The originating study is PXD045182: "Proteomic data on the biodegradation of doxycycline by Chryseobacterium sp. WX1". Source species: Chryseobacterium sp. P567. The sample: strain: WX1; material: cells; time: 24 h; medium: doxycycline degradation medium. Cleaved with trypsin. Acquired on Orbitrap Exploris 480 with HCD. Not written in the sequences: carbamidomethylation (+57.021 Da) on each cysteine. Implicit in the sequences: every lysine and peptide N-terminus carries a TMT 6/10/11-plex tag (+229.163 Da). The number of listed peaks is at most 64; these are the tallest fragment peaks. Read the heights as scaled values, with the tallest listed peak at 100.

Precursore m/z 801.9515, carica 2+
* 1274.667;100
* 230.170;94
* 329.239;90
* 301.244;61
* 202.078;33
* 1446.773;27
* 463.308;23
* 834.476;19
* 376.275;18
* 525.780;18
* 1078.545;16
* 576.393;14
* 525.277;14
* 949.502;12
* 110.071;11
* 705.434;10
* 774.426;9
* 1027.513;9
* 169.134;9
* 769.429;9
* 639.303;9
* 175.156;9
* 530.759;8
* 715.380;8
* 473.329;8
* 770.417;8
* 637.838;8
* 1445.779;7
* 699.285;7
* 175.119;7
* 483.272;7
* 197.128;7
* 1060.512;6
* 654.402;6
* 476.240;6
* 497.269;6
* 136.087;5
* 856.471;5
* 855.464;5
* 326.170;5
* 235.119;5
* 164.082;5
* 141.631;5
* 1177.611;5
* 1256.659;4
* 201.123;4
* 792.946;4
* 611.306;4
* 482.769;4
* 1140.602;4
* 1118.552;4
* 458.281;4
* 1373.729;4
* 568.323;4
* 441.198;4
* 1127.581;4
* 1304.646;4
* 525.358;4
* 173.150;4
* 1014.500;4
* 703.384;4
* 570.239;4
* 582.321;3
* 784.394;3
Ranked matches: {"VPVEDEEISK": "99%"}
Chemical formula: C65[13C]8H121N13[15N]2O24 | Monoisotopic mass: 1601.8918 Da | Precursor mass error: -2.1 ppm | Intensity explained: 66% | Measured neutral mass: 1601.888 Da | Peptide ends: one end was not made by the enzyme | Order not shown by the fragments: none
Fragment assignments:
1274.667 → y9+
230.170 → tag ion
329.239 → b1+
301.244 → a1+
463.308 → y2+
834.476 → y5+
376.275 → y1+
1078.545 → y7+
576.393 → y3+
949.502 → y6+
705.434 → y4+
1027.513 → b7+
169.134 → int(PV-CO)
769.429 → b5+
637.838 → y9++
699.285 → int(PVEDEE)
197.128 → int(PV)
654.402 → b4+
326.170 → int(PVE)
1177.611 → y8+
1256.659 → y9-H2O+
201.123 → int(IS)
792.946 → prec-H2O++
1140.602 → b8+
441.198 → int(PVED)
525.358 → b3+
570.239 → int(PVEDE)